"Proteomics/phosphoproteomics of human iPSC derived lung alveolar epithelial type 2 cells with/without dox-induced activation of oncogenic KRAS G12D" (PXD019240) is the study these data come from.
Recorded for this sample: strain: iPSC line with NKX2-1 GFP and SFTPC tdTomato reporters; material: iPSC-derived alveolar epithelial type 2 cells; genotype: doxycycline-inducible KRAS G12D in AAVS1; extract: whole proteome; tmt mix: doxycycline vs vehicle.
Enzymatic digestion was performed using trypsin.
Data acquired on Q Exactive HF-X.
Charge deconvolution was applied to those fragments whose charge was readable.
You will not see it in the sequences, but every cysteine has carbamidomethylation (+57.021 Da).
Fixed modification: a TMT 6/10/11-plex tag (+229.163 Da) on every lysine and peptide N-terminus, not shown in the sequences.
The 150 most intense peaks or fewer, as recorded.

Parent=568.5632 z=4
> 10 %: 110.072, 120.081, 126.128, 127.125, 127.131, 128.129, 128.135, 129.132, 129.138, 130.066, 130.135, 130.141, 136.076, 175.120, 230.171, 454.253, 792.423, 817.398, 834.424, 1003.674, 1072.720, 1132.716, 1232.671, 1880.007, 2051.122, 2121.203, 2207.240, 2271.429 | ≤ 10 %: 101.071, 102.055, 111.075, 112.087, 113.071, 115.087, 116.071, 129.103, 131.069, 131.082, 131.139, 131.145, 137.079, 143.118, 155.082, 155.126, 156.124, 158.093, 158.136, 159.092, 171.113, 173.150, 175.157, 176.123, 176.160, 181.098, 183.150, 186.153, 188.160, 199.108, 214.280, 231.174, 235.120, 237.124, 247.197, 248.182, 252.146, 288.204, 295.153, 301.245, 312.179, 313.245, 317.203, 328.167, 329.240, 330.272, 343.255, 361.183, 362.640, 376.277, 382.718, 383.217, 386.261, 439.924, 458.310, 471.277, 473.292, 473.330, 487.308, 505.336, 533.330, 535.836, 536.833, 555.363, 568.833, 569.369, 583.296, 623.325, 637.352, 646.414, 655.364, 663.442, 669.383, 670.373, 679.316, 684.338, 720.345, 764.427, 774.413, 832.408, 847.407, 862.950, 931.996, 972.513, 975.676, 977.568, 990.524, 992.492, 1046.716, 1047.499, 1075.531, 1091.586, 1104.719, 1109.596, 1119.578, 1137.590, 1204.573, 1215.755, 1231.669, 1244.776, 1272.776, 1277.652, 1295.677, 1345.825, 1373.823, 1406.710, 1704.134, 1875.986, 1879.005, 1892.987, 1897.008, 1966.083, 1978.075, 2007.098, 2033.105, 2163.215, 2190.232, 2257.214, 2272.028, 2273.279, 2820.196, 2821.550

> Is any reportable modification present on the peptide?
Yes, list oxidation on M7.

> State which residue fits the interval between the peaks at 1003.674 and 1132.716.
Here the gap is 129.042, a match for glutamate (E) with its residue mass of 129.043.

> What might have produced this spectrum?
VGFLKEM(ox)GTPGYRGER [high, 99%]

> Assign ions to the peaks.
imm(E)	102.055
imm(R-NH3)	112.087
imm(F)	120.081
tag reporter	126.128
tag reporter	127.125
tag reporter	127.131
tag reporter	128.129
tag reporter	128.135
tag reporter	129.132
tag reporter	129.138
tag reporter	130.135
tag reporter	130.141
tag reporter	131.139
tag reporter	131.145
imm(Y)	136.076
imm(Y) M+1	137.079
y1-NH3	158.093
y1	175.120
y1 M+1	176.123
y3(2+)	181.098
whole tag	230.171
whole tag M+1	231.174
a1	301.245
b1	329.240
y3	361.183
b2	386.261
a3	505.336
b3	533.330
b4	646.414
y6-NH3	720.345
y7-NH3	817.398
y7	834.424
a5	975.676
y9	992.492
b5	1003.674
y10-CH4SO	1075.531
a6	1104.719
b6	1132.716
y11-CH4SO	1204.573
b7-CH4SO	1215.755
b8-CH4SO	1272.776
b9-CH4SO	1373.823
y15-CH4SO	1879.005

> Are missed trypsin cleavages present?
2 found, after K5 and R13.

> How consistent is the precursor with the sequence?
The deviation from the calculated m/z of 568.5635 is -0.4 ppm.